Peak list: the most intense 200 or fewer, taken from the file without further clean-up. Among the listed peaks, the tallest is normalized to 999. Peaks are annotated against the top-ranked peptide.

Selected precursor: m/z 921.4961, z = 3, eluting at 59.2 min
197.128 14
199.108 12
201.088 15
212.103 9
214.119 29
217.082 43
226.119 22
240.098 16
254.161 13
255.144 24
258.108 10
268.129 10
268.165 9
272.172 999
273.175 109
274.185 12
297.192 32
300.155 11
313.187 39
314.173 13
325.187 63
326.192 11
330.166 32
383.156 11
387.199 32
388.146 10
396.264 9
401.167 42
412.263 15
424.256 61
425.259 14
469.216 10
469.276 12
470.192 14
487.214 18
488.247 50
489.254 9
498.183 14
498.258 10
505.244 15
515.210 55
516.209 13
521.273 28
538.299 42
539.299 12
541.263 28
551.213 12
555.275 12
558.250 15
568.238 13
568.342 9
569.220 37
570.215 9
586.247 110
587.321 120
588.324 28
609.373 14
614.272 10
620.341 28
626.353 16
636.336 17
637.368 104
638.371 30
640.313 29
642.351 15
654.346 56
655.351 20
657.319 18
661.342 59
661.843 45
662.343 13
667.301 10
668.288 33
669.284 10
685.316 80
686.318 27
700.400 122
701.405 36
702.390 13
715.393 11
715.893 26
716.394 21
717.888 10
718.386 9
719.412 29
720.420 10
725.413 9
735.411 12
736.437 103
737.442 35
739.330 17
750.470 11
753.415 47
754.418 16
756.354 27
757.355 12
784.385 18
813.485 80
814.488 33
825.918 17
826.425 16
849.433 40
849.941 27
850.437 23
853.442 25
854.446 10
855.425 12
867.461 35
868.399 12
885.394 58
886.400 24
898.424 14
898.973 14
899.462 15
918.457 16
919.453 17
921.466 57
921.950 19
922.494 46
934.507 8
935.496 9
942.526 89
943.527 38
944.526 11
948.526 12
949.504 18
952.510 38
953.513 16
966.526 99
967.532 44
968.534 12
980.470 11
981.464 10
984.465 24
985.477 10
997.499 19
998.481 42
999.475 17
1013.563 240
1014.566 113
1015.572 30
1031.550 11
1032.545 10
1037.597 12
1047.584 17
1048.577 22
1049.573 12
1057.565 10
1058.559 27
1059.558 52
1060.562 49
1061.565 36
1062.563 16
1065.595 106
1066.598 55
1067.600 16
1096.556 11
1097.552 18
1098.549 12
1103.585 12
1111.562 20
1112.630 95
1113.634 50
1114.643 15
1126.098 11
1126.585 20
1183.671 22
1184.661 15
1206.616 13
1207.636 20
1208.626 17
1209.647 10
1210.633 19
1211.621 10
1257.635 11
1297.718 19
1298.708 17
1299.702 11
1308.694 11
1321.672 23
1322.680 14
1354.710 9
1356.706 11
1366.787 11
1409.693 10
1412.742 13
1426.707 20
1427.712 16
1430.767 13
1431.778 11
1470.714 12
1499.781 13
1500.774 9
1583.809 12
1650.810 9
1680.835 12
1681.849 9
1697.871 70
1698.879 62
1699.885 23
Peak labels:
* 272.172 = y2
* 1013.563 = y9
* 700.400 = y6
* 587.321 = y5
* 1014.566 = y9 isotope
* 586.247 = int. PTSDNA
* 273.175 = y2 isotope
* 1065.595 = b11
* 966.526 = b10
* 1112.630 = y10
* 942.526 = y8
* 813.485 = y7
* 1697.871 = y16
* 325.187 = int. PAGV
* 1698.879 = y16 isotope
* 424.256 = int. PAGVV
* 654.346 = b7
* 515.210 = int. PTSDN
* 1066.598 = b11 isotope
* 488.247 = y4
* 1113.634 = y10 isotope
* 753.415 = b8
* 967.532 = b10 isotope
* 217.082 = b2
* 401.167 = int. PTSD
* 538.299 = int. PAGVVN
* 849.433 = y16++
* 313.187 = int. VVN
* 943.527 = y8 isotope
* 701.405 = y6 isotope
* 867.461 = b9
* 814.488 = y7 isotope
* 330.166 = b3
* 387.199 = y3
* 1015.572 = y9 2nd isotope
* 214.119 = int. VN
* 588.324 = y5 isotope
* 849.941 = y16++ isotope
* 255.144 = y2-NH3
* 1699.885 = y16 2nd isotope
* 850.437 = y16++ 2nd isotope
* 226.119 = int. PAG
* 1048.577 = b11-NH3
* 1183.671 = y11
* 655.351 = b7 isotope
* 1297.718 = y12
* 949.504 = b10-NH3
* 1047.584 = b11-H2O
* 636.336 = b7-H2O
* 1067.600 = b11 2nd isotope
* 754.418 = b8 isotope
* 626.353 = a7
* 201.088 = int. AE
* 1114.643 = y10 2nd isotope
* 425.259 = int. PAGVV isotope
* 898.973 = y17++
* 197.128 = int. VP
* 254.161 = y2-H2O
* 1412.742 = y13
* 1499.781 = y14
* 314.173 = int. AEL
* 516.209 = int. PTSDN isotope
* 968.534 = b10 2nd isotope
* 199.108 = int. PT
* 1037.597 = a11
* 555.275 = b6
* 1049.573 = b11-NH3 isotope
* 539.299 = int. PAGVVN isotope
* 1680.835 = y16-NH3
* 735.411 = b8-H2O
* 300.155 = int. VAE
* 326.192 = int. PAGV isotope
* 944.526 = y8 2nd isotope
* 388.146 = int. SDNA
* 498.258 = b5
* 489.254 = y4 isotope
* 1500.774 = y14 isotope
* 1681.849 = y16-NH3 isotope
Potential peptides:
  TDIPAGVVNVVPTSDNAVAELLVTDPR (probable, 90%)
Calculated monoisotopic mass: 2761.4498 Da
Precursor mass error: +6.0 ppm
Explained intensity: 62%
Backbone bonds with an ion: 22 of 26
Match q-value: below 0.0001
Taxon: Frankia alni
Measured neutral mass: 2761.466 Da
Order not shown by the fragments: T1-D2, P4-A5, P12-T13, P26-R27

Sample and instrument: Sample origin: Frankia alni ACN14a. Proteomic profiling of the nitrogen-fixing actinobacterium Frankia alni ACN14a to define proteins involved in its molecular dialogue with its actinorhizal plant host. Experimental condition: strain: ACN14a. Proteins were subjected to digestion with trypsin. MS/MS acquired on Q Exactive.